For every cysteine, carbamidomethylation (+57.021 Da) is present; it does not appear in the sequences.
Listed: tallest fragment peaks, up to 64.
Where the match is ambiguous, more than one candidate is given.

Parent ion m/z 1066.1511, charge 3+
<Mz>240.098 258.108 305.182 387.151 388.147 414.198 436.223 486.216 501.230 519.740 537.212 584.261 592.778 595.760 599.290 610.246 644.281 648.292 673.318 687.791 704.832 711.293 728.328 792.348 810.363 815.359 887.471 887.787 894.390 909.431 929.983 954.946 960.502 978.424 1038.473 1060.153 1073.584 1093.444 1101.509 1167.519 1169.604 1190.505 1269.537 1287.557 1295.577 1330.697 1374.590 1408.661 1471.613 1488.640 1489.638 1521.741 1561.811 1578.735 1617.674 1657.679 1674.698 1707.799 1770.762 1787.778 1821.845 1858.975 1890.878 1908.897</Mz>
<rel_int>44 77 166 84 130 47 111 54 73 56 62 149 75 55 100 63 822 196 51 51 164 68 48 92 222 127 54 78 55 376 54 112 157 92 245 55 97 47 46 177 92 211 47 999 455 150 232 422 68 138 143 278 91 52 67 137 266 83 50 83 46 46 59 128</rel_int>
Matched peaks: 305.18 = y3, 436.22 = y4, 599.29 = y5, 728.33 = y6, 815.36 = y7, 978.42 = y8, 1093.44 = y9, 1190.51 = y10, 595.76 = y10^2, 1287.56 = y11, 644.28 = y11^2, 1374.59 = y12, 687.79 = y12^2, 1488.64 = y13, 1617.67 = y14, 1674.70 = y15, 1787.78 = y16, 894.39 = y16^2, 610.25 = b5, 711.29 = b6, 810.36 = b7, 909.43 = b8, 1038.47 = b9, 519.74 = b9^2, 1167.52 = b10, 584.26 = b10^2, 1295.58 = b11, 648.29 = b11^2, 1408.66 = b12, 704.83 = b12^2, 1521.74 = b13, 1707.80 = b15, 1821.85 = b16, 1908.90 = b17, 954.95 = b17^2, 1269.54 = y11-H2O, 1471.61 = y13-NH3, 1657.68 = y15-NH3, 1770.76 = y16-NH3, 792.35 = b7-H2O, 1890.88 = b17-H2O, 240.10 = int(EQ-H2O), 258.11 = int(EQ), 387.15 = int(EEQ), 388.15 = int(GENS), 414.20 = int(IGEN), 486.22 = int(VEEQ), 1489.64 = y13 13C
Possible sequences: {"DIDHETVVEEQIIGENSPPDYSEYMTGK with an M+1 precursor": "90%"}
Protein: Transcriptional repressor protein YY1 (YY1, P25490)
Position in protein: 231-258
Protein's organism: Homo sapiens
Order not shown by the fragments: D1-E5, T26-K28

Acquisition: Sample species: Homo sapiens. The sample: strain: U2OS; treatment: hydroxyurea; time: 24 h; extract: His10-SUMO-2 conjugate purification (denaturing). Protein cleavage by trypsin. Precursors were fragmented using HCD.